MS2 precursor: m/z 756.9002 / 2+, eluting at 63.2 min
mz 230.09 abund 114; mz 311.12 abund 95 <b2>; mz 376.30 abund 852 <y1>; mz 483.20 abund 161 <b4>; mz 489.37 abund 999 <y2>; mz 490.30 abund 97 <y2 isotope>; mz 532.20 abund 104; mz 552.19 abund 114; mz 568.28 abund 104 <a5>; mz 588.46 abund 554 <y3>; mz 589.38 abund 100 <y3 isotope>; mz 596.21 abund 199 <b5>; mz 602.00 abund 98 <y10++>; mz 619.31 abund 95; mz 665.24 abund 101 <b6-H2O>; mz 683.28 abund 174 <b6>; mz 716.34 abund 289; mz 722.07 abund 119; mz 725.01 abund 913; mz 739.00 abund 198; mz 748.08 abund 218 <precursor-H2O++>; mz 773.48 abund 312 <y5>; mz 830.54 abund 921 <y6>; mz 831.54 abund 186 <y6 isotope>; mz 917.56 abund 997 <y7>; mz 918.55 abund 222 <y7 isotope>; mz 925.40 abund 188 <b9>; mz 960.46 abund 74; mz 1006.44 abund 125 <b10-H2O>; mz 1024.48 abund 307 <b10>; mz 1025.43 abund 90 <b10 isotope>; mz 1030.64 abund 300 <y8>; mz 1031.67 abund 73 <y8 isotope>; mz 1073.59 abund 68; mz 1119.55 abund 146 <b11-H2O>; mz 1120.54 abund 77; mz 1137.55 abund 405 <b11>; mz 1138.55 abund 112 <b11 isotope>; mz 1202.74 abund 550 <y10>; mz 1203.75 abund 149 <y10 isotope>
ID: YM(+15.99)GDLSGGQVLK(+229.16)
How sure: 0.99
PTMs: oxidation on M2 and a TMT 6/10/11-plex tag on K12; Formula: C63[13C]4H110N15[15N]O21S; Monoisotopic mass: 1511.7857 Da; Error: +0.1 ppm; Matched intensity: 80%; Bonds covered: 8 of 11; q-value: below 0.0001; Neutral mass: 1511.786 Da; Order not fixed by the main ion series: Y1-M2, G3-D4, G8-Q9

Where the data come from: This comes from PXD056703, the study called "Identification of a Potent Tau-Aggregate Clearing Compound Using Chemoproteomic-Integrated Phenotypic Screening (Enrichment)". The sample analysed here came from Homo sapiens. Sample conditions: strain: SH-SY5Y; material: cell lysate; extract: streptavidin enrichment of probe-labelled proteins. Peptides were generated by digestion with trypsin. Instrument: Orbitrap Fusion Lumos, CID. Expect fragment mass errors of up to 0.5 m/z.